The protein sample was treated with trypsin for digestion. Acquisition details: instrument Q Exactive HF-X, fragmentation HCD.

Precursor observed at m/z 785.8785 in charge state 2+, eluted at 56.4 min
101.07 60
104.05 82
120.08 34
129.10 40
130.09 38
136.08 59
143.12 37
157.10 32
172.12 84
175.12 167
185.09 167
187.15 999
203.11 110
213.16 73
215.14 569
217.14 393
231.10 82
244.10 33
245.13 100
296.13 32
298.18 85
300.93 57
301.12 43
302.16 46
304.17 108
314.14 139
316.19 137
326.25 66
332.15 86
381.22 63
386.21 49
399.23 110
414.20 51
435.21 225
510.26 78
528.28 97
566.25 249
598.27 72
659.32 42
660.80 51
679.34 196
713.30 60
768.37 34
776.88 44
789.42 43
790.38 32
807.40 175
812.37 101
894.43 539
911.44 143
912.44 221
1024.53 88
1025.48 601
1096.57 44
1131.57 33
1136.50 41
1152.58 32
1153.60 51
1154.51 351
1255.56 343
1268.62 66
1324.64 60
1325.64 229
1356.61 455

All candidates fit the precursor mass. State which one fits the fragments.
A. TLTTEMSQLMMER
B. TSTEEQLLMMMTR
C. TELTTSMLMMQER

Which one? A, TLTTEMSQLMMER.

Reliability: 99%
Assigned peaks:
m/z 175.12: y1
m/z 304.17: y2
m/z 435.21: y3
m/z 566.25: y4
m/z 679.34: y5
m/z 807.40: y6
m/z 894.43: y7
m/z 1025.48: y8
m/z 1154.51: y9
m/z 1255.56: y10
m/z 1356.61: y11
m/z 215.14: b2
m/z 316.19: b3
m/z 1136.50: y9-H2O
m/z 298.18: b3-H2O
m/z 399.23: b4-H2O
m/z 659.32: b6-H2O
m/z 187.15: a2
m/z 776.88: prec-H2O^2
m/z 185.09: TT-H2O internal
m/z 203.11: TT internal
m/z 217.14: LM-CO internal
m/z 231.10: TE internal
m/z 245.13: LM internal
m/z 314.14: TTE-H2O internal
m/z 332.15: TTE internal
m/z 101.07: imm(Q)
m/z 104.05: imm(M)